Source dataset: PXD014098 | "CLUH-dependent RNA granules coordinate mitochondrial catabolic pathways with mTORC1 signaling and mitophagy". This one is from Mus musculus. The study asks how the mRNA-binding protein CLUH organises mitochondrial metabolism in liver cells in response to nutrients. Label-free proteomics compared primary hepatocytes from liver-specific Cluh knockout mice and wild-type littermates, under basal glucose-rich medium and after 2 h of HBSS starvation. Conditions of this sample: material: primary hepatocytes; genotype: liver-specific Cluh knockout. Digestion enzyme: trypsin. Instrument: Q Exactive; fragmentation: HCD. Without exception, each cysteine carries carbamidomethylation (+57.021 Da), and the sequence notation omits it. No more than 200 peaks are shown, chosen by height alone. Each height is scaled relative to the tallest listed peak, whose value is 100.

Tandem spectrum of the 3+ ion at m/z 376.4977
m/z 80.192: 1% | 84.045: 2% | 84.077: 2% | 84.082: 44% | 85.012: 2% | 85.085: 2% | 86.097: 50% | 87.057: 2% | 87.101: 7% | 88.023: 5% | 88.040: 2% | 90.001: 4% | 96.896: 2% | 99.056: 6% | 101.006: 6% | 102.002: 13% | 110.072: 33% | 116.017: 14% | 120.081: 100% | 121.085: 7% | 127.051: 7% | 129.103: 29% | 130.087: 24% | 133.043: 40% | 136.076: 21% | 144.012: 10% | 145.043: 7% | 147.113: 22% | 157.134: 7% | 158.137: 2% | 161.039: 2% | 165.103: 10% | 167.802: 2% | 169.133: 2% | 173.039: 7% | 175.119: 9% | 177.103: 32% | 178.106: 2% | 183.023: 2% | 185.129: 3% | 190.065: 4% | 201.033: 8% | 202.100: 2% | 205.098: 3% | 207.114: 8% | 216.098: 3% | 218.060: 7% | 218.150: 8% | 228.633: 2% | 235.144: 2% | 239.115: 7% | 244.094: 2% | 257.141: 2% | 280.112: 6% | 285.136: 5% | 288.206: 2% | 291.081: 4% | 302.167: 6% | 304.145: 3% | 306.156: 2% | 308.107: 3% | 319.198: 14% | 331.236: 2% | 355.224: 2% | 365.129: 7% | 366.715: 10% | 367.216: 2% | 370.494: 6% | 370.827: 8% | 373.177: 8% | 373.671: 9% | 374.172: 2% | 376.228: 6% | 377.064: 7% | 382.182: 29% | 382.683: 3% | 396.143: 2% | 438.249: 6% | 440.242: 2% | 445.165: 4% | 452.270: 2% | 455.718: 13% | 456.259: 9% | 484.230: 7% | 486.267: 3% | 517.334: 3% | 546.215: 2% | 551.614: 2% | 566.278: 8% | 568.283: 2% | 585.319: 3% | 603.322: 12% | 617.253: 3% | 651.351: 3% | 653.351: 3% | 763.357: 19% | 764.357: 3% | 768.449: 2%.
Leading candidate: CGFCFHTAK (99%)
Mods: only the fixed ones; Elemental formula: C49H70N14O13S2; Theoretical neutral mass: 1126.4688 Da; Share of listed intensity explained: 65%; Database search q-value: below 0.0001; Neutral mass: 1126.471 Da
Matched peaks:
mz,ion
84.082,immonium K-NH3
85.085,immonium K-NH3 isotope
110.072,immonium H
120.081,immonium F
121.085,immonium F isotope
129.103,y1-H2O
130.087,y1-NH3
133.043,a1
147.113,y1
177.103,internal GF-CO
178.106,internal GF-CO isotope
190.065,a2
205.098,internal GF
218.060,b2
218.150,y2
228.633,y4^2
239.115,internal HT
257.141,internal FH-CO
280.112,internal FC-CO
285.136,internal FH
302.167,y5^2
304.145,y7^3
308.107,internal FC
319.198,y3
365.129,b3
370.494,precursor-H2O^3
370.827,precursor-NH3^3
373.177,y6-H2O^2
373.671,y6-NH3^2
374.172,y6-NH3^2 isotope
382.182,y6^2
382.683,y6^2 isotope
396.143,b6-H2O^2
438.249,y4-H2O
445.165,internal CFH
455.718,y7^2
456.259,y4
484.230,y8^2
546.215,internal CFHT
585.319,y5-H2O
603.322,y5
763.357,y6
764.357,y6 isotope